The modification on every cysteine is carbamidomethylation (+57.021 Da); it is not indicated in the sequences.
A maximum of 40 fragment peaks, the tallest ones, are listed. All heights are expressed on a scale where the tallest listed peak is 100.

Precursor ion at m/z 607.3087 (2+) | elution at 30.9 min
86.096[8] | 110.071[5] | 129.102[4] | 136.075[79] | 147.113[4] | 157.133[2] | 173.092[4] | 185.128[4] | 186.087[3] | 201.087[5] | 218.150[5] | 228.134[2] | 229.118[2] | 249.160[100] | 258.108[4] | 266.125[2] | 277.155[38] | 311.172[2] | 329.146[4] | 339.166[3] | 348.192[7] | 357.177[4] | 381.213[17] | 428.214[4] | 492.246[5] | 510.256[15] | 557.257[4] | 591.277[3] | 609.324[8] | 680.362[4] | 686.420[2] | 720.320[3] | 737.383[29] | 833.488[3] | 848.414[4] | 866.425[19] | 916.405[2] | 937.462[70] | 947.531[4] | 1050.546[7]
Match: YLAEGAVEYAK 0.99
PTMs: none | Molecular formula: C56H84N12O18 | Calculated mass: 1212.6027 Da | Error: +0.2 ppm | Protein's organism: Prevotella intermedia | Observed mass: 1212.603 Da | Residues whose order the peaks leave open: none
Annotation: Imm-L/I (86.096) | y1-H2O (129.102) | Imm-Y (136.075) | y1 (147.113) | internal-LA-CO (157.133) | internal-AE-CO (173.092) | internal-LA (185.128) | internal-AE (201.087) | y2 (218.150) | internal-GAV (228.134) | internal-VE (229.118) | a2 (249.160) | internal-AEG (258.108) | b2 (277.155) | internal-AEGA (329.146) | b3 (348.192) | internal-EGAV (357.177) | y3 (381.213) | y4-H2O (492.246) | y4 (510.256) | y5 (609.324) | y6 (680.362) | y7 (737.383) | y8-H2O (848.414) | y8 (866.425) | y9 (937.462) | y10 (1050.546)

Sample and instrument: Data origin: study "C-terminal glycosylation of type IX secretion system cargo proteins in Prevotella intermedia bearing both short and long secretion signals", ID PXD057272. The sample was sourced from Prevotella intermedia ATCC 25611 = DSM 20706. Sample details: strain: ATCC 25611; medium: brain-heart infusion and tryptic soy broth with hemin, vitamin K and cysteine; time: 24 h growth. The peptides result from digestion with trypsin. The mass spectrometer was Orbitrap Fusion Lumos.